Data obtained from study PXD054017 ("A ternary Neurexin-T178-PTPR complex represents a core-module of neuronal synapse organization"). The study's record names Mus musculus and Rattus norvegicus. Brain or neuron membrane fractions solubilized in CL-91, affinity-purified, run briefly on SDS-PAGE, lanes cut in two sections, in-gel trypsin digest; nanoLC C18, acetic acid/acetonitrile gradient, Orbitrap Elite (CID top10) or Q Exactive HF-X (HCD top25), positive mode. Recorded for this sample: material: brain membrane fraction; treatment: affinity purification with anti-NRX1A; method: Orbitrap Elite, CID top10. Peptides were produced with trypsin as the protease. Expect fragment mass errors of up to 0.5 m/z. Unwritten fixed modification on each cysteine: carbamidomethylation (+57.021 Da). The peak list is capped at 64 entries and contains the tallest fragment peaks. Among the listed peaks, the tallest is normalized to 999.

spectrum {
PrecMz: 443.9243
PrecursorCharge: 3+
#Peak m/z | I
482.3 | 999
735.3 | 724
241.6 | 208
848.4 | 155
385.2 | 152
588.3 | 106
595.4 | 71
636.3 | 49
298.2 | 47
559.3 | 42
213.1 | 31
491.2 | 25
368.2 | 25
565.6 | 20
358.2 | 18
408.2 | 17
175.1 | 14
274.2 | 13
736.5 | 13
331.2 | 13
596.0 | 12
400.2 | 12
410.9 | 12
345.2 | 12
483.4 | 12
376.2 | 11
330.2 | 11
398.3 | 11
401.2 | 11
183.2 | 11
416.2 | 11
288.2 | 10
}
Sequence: VLYDPFLPPLR, 0.99
Modified residues: none | Elemental formula: C66H100N14O15 | Mass error: +1.4 ppm | Bonds covered: 6 of 10 | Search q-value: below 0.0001 | Precursor neutral mass: 1328.751 Da | Residues the ladder does not order: V1-L2, Y3-D4, P9-R11
Fragment matches: [(213.1, "b2"), (241.6, "y4++"), (298.2, "y5++"), (385.2, "y3"), (482.3, "y4"), (483.4, "y4 iso1"), (491.2, "b4"), (559.3, "y9++"), (588.3, "b5"), (595.4, "y5"), (735.3, "b6"), (736.5, "b6 iso1"), (848.4, "b7")]